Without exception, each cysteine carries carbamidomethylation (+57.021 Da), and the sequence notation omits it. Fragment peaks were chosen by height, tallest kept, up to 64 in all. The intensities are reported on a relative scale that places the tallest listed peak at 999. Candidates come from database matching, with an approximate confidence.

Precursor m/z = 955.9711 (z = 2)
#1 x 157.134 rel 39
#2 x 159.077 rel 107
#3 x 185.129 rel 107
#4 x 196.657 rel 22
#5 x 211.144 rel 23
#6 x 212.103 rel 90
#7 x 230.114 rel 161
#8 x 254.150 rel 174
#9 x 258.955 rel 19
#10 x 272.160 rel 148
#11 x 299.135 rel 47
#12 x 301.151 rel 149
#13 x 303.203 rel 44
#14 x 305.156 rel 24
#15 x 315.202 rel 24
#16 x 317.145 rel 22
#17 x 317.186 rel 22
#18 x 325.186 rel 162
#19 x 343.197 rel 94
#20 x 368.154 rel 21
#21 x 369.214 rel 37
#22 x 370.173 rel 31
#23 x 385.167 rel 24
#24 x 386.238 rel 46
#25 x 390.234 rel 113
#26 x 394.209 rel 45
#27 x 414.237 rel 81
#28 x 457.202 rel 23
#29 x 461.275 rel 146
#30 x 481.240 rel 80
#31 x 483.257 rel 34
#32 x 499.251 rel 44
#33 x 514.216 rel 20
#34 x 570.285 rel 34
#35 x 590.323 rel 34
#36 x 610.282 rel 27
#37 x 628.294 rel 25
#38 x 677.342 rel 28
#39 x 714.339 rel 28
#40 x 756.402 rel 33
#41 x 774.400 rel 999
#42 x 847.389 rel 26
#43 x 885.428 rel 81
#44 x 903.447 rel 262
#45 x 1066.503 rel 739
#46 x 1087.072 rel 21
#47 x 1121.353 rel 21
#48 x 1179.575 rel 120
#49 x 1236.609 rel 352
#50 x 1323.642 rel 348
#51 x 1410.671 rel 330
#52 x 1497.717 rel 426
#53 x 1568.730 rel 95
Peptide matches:
1. LASAASSSGIYEPSEASGVK: 99%
Elemental formula: C81H131N21O32
Theoretical neutral mass: 1909.9269 Da
Precursor error: +0.4 ppm
Intensity explained: 90%
Cleavages seen: 16 of 19
Protein match: Cytochrome b-c1 complex subunit 2, mitochondrial (BJF96_g4910, A0A2J8D2Q4)
Residues: 29-48
Taxon: Verticillium dahliae
Neutral mass: 1909.928 Da
Cleavage: one end was not made by the enzyme
Marked peaks:
a2 157.134
int AS 159.077
b2 185.129
int ASA-H2O 212.103
int ASA 230.114
b3-H2O 254.150
b3 272.160
int ASAA 301.151
y3 303.203
a4 315.202
int SAAS 317.145
b4-H2O 325.186
b4 343.197
a5 386.238
y4 390.234
b5 414.237
y5 461.275
b6-H2O 483.257
b7-H2O 570.285
y6 590.323
y7 677.342
b9-H2O 714.339
y8-H2O 756.402
y8 774.400
y9-H2O 885.428
y9 903.447
y10 1066.503
y11 1179.575
y12 1236.609
y13 1323.642
y14 1410.671
y15 1497.717
y16 1568.730

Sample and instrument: The sample analysed here came from Verticillium dahliae JR2. Sample details: strain: JR2; material: mycelium; medium: potato dextrose medium; time: 72 h growth; extract: GFP-Trap affinity pull-down. enzyme=trypsin. The instrument used was Q Exactive HF. Charge deconvolution was applied to those fragments whose charge was readable.